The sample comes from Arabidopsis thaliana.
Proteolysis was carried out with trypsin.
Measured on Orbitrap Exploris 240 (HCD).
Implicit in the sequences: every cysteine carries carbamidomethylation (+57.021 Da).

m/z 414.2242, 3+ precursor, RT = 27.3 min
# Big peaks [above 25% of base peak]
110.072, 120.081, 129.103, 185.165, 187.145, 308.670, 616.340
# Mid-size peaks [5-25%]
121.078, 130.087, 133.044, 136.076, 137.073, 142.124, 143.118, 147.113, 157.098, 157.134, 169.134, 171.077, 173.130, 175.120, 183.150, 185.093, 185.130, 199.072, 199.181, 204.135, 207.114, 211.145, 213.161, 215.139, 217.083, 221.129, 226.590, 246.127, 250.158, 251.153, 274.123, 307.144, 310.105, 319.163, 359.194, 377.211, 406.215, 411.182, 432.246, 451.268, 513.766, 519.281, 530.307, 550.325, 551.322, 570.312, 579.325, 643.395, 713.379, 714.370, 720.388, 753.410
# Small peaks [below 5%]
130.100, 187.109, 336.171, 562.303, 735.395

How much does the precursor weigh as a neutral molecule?
It is 1239.651 Da, since (m/z − 1.00728) × 3 gives that value.

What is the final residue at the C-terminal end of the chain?
Lysine, i.e. K.

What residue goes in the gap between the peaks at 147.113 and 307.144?
Observed 160.031, residue mass 160.031, matched to cysteine (C) with carbamidomethylation.

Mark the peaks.
y1 +K (147.113) | y2 +C (307.144) | y3 +V (406.215) | y5 +PL (616.340) | y6 +H (753.410) | y6^2 (377.211) | y8^2 +CL (513.766) | y9^2 +I (570.312) | b2 +TI (215.139) | y1-H2O (129.103) | y1-NH3 (130.087) | a2 (187.145) | int. CLH (411.182) | imm. H (110.072) | imm. C(cam) (133.044)

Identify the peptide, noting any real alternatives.
TICLHPLVCK
Estimated confidence: confident, 99%
Could also be: -

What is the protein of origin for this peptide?
DNA-directed RNA polymerase subunit beta' (rpoC1, P56763), residues 475 to 484.

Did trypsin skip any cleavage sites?
It has none.

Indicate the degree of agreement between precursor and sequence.
Since the calculated m/z is 414.2229, the error works out to +3.2 ppm.

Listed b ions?
b2.